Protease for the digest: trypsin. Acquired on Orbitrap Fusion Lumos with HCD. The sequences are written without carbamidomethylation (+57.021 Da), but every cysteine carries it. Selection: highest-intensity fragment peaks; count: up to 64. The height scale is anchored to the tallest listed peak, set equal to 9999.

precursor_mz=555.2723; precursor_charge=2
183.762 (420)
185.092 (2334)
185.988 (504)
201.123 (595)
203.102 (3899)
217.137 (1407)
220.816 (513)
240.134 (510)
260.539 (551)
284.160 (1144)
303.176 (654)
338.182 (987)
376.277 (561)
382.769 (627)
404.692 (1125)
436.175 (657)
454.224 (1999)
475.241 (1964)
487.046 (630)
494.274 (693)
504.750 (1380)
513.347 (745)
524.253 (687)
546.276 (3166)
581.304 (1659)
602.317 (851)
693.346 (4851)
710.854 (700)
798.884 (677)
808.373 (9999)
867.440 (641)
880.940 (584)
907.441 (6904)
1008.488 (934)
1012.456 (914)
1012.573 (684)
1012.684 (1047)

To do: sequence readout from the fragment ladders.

Since the precursor at m/z 555.2723 has charge 2+, its neutral mass is 1108.530 Da.

y fragments, read from the C-terminus, starting with one water and one proton (19.018):
y2 338.182: +319.164 = a gap, perhaps R + Y
y3 475.241: +137.059 = H
y4 546.276: +71.035 = A
y5 693.346: +147.070 = F
y6 808.373: +115.027 = D
y7 907.441: +99.068 = V
y8 1008.488: +101.047 = T
Beyond the last y ion, up to the whole peptide (MH+): 101.05 = T

Partial sequence: TTVDFAH[gap 319.164].

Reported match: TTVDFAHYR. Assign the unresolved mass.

YR accounts for the 319.164 gap (calc. 319.164).
Its calculated mass is 1108.530 Da, and the precursor gives 1108.530.

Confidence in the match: confident, 99%
Marked peaks: 185.092 b2-H2O+, 201.123 internal TV, 203.102 b2+, 284.160 b3-H2O+, 338.182 y2+, 404.692 y6++, 454.224 y7++, 475.241 y3+, 504.750 y8++, 546.276 y4+, 693.346 y5+, 808.373 y6+, 907.441 y7+, 1008.488 y8+